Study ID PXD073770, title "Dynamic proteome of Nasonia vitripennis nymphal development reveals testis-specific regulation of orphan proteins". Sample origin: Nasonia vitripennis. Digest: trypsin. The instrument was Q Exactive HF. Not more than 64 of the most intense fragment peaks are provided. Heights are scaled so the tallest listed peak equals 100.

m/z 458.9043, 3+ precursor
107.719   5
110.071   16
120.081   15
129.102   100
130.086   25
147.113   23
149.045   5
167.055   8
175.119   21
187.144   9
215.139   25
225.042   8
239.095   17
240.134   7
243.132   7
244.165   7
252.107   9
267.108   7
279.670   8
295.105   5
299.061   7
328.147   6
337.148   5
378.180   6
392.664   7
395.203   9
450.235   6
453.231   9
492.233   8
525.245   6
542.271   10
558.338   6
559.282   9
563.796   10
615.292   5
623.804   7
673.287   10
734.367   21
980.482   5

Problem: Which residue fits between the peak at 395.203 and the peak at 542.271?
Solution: That is a gap of 147.068, so it matches phenylalanine (F) (residue mass 147.068).

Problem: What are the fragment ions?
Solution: y(1) at 147.113, y(4) at 492.233, y(6) at 734.367, y(9)++ at 559.282, y(10)++ at 623.804, b(3) at 395.203, b(4) at 542.271, y(1)-H2O at 129.102, y(1)-NH3 at 130.086, y(10)-NH3++ at 615.292, b(2)-H2O at 240.134, b(3)-NH3 at 378.180, b(4)-NH3 at 525.245, precursor-NH3+++ at 453.231, imm H at 110.071, imm F at 120.081

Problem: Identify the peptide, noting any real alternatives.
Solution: KEHFVNKESEK (confidence 0.99)

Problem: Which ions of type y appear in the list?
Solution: y1, y4, y6, y9 and y10.

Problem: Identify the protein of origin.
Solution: Nesprin-1 (A0A7M7IQN9), residues 9566 to 9576; it is shared, with other genes numbering 8.

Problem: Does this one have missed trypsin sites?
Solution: Yes, 2: after K1 and K7.

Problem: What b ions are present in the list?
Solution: b3 and b4.